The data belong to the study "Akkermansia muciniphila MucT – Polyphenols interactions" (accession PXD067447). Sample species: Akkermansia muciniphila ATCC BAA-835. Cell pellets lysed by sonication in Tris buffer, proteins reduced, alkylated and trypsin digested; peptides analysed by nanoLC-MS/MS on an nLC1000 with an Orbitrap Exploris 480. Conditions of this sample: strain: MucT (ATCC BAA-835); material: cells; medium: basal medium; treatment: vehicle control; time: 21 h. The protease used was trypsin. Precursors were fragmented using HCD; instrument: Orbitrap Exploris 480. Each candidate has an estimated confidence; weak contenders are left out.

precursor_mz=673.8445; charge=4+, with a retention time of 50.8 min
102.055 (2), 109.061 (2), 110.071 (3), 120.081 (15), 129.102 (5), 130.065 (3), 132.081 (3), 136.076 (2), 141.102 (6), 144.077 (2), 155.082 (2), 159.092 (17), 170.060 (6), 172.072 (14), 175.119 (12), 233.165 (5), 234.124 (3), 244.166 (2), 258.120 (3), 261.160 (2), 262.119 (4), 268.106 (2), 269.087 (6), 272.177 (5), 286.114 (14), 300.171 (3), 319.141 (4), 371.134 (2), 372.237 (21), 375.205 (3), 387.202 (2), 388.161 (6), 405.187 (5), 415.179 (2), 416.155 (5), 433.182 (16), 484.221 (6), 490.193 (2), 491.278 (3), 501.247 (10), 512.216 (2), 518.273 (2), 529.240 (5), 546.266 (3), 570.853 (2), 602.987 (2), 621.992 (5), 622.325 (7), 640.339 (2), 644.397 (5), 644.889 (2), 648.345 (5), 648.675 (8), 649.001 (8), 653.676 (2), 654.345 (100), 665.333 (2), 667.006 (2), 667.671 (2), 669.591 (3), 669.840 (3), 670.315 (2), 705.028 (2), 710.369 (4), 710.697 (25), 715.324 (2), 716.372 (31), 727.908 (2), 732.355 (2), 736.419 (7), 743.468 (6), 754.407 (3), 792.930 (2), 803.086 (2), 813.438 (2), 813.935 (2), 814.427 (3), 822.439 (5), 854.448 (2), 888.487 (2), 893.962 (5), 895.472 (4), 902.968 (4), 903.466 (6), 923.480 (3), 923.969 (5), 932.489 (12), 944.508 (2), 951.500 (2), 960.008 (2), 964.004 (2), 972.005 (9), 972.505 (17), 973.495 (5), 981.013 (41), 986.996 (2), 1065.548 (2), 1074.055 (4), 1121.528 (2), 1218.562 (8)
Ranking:
* NGNFIWPGYGDNMRVLDWILRR (99%)
Mods: none
Molecular formula: C123H182N36O31S
Calculated mass: 2691.3492 Da
Precursor mass error: -0.1 ppm
Matched intensity: 70%
Precursor neutral mass: 2691.349 Da
Order taken from the database: N1-G2, G10-D11, N12-D17, W18-R21
Peak assignments:
- y(1), 175.119
- y(5), 743.468
- y(5)^2+, 372.237
- y(11)^2+, 736.419
- y(11)^3+, 491.278
- y(13)^2+, 822.439
- y(14)^3+, 602.987
- y(15)^2+, 932.489
- y(15)^3+, 621.992
- y(16)^2+, 981.013
- y(16)^3+, 654.345
- y(17)^2+, 1074.055
- y(17)^3+, 716.372
- y(19)^3+, 803.086
- b(2), 172.072
- b(3), 286.114
- b(4), 433.182
- b(5), 546.266
- y(11)-NH3^2+, 727.908
- y(13)-H2O^2+, 813.438
- y(13)-NH3^2+, 813.935
- y(15)-H2O^2+, 923.480
- y(15)-NH3^2+, 923.969
- y(16)-H2O^2+, 972.005
- y(16)-NH3^2+, 972.505
- y(17)-NH3^2+, 1065.548
- b(3)-H2O, 268.106
- b(3)-NH3, 269.087
- b(4)-NH3, 416.155
- b(5)-NH3, 529.240
- b(6)-NH3, 715.324
- a(2), 144.077
- a(3), 258.120
- a(4), 405.187
- a(5), 518.273
- p-NH3^4+, 669.591
- internal PG, 155.082
- internal FI-CO, 233.165
- internal NF-CO, 234.124
- internal FI, 261.160
- internal NF, 262.119
- internal IW-CO, 272.177
- internal IW, 300.171
- internal GNF, 319.141
- internal NFI, 375.205
- internal PGYGD, 490.193
- immonium F, 120.081
- immonium Y, 136.076
- immonium W, 159.092
- y(15)^3+ isotope, 622.325
- p-NH3^4+ isotope, 669.840